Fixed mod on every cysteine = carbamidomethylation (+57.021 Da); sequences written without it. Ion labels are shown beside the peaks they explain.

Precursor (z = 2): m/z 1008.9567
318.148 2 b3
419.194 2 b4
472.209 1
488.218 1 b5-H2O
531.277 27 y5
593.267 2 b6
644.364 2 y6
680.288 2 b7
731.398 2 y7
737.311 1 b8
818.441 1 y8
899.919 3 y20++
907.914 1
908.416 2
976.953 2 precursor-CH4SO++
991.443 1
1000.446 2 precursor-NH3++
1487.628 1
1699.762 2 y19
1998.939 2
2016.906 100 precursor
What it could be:
  M(+15.99)AVTSSSGGSSGSSSSIPSAEK, fairly high
Monoisotopic mass: 2015.8953 Da | Cleavages seen: 10 of 21 | Precursor neutral mass: 2015.899 Da

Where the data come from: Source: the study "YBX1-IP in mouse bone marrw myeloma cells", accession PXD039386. Biological source: Mus musculus. Sample conditions: material: bone marrow myeloma cells; treatment: immunoprecipitation with anti-YBX1 antibody; extract: YBX1 immunoprecipitate, in-gel trypsin digest. The proteins were cleaved with trypsin. Instrument: Q Exactive HF; fragmentation: CID.